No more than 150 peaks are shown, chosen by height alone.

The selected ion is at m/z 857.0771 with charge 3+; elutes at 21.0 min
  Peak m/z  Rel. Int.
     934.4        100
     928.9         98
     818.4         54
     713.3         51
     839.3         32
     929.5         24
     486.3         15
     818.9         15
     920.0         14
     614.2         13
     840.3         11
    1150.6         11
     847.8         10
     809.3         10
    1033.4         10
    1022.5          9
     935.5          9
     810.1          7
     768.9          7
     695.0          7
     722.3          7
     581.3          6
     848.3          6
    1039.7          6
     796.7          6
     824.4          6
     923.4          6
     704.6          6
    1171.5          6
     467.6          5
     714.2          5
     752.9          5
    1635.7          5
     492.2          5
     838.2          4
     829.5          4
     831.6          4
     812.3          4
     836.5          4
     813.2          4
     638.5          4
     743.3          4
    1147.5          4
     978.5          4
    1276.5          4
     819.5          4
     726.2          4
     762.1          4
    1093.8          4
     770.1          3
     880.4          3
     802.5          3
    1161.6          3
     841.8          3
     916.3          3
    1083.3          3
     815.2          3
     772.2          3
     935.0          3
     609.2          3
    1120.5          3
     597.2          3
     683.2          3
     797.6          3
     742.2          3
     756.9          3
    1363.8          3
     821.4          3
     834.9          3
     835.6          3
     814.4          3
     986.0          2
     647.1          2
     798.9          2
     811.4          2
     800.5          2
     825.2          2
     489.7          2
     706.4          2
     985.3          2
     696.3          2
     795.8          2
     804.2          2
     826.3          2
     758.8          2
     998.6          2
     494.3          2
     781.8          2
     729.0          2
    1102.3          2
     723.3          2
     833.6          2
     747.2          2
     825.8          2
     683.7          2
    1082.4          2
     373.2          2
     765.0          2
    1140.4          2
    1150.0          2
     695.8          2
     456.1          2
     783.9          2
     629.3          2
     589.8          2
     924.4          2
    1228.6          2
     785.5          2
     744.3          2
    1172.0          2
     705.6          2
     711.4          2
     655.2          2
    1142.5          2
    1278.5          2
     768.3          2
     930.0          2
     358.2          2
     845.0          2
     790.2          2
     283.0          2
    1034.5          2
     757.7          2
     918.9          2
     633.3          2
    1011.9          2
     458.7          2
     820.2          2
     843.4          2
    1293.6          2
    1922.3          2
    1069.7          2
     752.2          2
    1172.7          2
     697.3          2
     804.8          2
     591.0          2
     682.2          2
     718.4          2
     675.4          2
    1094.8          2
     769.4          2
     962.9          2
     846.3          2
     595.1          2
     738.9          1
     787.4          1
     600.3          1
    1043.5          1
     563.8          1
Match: VQKEDIPPADLSDQVPDTESETR
How sure: confident, 99%
Modified residues: none | Theoretical neutral mass: 2568.2191 Da | Mass error: -3.8 ppm | Explained intensity: 48% | Species: Homo sapiens | Order taken from the database: V1-Q2, K3-I6, P8-A9, D10-S12, P16-D17, T18-E19, S20-E21, T22-R23
Matched peaks: 467.6 = y8^2, 489.7 = b9^2, 492.2 = y4, 581.3 = y10^2, 713.3 = b6, 714.2 = b6 isotope, 722.3 = y6, 723.3 = y6 isotope, 768.9 = b14^2, 809.3 = b15-H2O^2, 818.4 = b15^2, 880.4 = y16^2, 916.3 = y8-H2O, 920.0 = y17-H2O^2, 928.9 = y17^2, 934.4 = y8, 978.5 = b9, 1033.4 = y9, 1034.5 = y9 isotope, 1147.5 = b21^2, 1161.6 = y10, 1171.5 = y21^2, 1276.5 = y11, 1635.7 = b15

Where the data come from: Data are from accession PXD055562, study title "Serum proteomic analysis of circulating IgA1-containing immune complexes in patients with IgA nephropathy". Organism of origin: Homo sapiens. Digestion was done with trypsin. Instrument | LTQ Orbitrap Velos. Low-resolution MS/MS; allow 0.5 m/z on fragment masses.